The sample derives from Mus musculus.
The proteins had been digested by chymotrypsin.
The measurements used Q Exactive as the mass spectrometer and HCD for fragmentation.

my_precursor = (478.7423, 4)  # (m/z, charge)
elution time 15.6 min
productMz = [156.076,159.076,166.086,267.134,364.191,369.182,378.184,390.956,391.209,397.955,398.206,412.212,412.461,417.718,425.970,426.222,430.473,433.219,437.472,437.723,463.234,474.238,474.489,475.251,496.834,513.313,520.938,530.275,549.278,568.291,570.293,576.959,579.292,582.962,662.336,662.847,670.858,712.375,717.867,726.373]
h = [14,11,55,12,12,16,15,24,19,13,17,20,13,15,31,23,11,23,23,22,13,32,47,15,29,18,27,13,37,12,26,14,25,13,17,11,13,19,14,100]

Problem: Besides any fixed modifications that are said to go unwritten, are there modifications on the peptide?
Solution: Yes, modified as follows: cyclisation to pyroglutamate on the N-terminus.

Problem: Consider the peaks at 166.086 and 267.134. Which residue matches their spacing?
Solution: The gap equals 101.048 and corresponds to threonine (T), which has a residue mass of 101.048.

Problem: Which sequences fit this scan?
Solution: (pyro)-QKERETPPRFAQHGTF (99%)

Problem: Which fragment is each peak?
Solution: b_12++ at 726.373; y_1 at 166.086; prec-NH3++++ at 474.489; b_14+++ at 549.278; prec-H2O++++ at 474.238; y_10-H2O++ at 570.293; y_10++ at 579.292; b_11++ at 662.336; b_3 at 369.182; b_6++ at 378.184; b_12-NH3++ at 717.867; b_13+++ at 530.275; b_15+++ at 582.962; y_12+++ at 463.234; y_2 at 267.134; int. GT at 159.076